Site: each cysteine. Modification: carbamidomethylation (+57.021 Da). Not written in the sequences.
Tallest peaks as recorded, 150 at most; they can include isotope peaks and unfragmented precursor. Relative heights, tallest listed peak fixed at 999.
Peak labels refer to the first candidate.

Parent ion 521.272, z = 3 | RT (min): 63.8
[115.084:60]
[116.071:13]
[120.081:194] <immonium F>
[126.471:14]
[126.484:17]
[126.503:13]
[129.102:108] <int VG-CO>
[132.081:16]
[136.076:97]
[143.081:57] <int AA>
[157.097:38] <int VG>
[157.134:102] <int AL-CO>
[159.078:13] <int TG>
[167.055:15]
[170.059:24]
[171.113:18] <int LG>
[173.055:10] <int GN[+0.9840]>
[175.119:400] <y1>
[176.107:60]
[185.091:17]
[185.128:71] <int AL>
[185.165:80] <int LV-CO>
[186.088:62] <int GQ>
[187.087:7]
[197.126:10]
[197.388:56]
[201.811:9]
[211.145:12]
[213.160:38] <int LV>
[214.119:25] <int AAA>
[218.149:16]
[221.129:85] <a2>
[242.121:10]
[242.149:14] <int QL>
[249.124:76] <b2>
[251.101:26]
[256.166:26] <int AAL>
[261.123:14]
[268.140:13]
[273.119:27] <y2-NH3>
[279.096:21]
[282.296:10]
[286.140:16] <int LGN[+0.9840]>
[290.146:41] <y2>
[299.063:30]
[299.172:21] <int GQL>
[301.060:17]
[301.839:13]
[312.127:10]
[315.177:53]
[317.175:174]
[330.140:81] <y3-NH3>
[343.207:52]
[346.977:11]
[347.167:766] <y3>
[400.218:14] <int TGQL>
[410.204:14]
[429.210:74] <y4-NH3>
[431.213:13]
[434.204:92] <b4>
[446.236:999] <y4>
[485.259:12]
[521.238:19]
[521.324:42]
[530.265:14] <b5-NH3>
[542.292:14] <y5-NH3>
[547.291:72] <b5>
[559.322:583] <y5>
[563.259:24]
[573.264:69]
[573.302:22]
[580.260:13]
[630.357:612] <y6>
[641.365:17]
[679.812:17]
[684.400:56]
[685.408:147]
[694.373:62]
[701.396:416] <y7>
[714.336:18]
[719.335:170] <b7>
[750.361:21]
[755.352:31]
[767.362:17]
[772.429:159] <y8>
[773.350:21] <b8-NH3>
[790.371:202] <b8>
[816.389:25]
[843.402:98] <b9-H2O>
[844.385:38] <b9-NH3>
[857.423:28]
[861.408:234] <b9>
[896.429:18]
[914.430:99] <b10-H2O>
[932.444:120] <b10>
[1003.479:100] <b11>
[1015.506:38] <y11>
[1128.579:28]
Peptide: FTGQLGN[+0.9840]AAAALVGDR (prob. 0.95)
Matched intensity: 80%
Cleavages seen: 12 of 15
Source protein: CsbD-like domain-containing protein (SMACR_07519, A0A8S8ZYG0)
Measured neutral mass: 1560.794 Da

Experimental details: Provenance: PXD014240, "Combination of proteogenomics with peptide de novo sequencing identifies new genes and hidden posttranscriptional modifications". This one is from Sordaria macrospora. Sample conditions: strain: R19027 (wild type); genotype: wild type; genome: PRJNA391581; material: mycelium; time: 7 days; medium: BMM liquid medium; method: trypsin digestion, pH 8. For digestion, trypsin was used.